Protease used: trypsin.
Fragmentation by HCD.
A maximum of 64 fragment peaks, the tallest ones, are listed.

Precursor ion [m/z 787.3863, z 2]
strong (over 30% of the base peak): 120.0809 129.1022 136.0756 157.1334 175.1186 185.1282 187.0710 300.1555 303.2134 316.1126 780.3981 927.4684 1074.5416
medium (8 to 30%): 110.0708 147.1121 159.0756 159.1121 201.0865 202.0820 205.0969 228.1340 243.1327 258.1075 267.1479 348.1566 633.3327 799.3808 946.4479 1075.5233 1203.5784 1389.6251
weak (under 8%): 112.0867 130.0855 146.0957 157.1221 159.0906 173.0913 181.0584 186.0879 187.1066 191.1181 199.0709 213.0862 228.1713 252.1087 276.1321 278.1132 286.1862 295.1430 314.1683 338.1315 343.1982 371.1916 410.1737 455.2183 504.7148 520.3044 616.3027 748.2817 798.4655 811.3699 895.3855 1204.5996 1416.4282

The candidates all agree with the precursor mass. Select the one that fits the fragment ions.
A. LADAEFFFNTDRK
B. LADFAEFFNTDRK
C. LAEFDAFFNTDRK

The answer is A, LADAEFFFNTDRK.

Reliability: confident
Marked peaks: 147.1121 y1+ | 303.2134 y2+ | 633.3327 y5+ | 780.3981 y6+ | 927.4684 y7+ | 1074.5416 y8+ | 1203.5784 y9+ | 185.1282 b2+ | 300.1555 b3+ | 371.1916 b4+ | 129.1022 y1-H2O+ | 130.0855 y1-NH3+ | 286.1862 y2-NH3+ | 616.3027 y5-NH3+ | 157.1334 a2+ | 343.1982 a4+ | 159.0756 internal AD-CO | 173.0913 internal AE-CO | 187.0710 internal AD | 201.0865 internal AE | 258.1075 internal ADA | 267.1479 internal FF-CO | 295.1430 internal FF | 316.1126 internal DAE | 348.1566 internal AEF | 112.0867 imm. R-NH3 | 120.0809 imm. F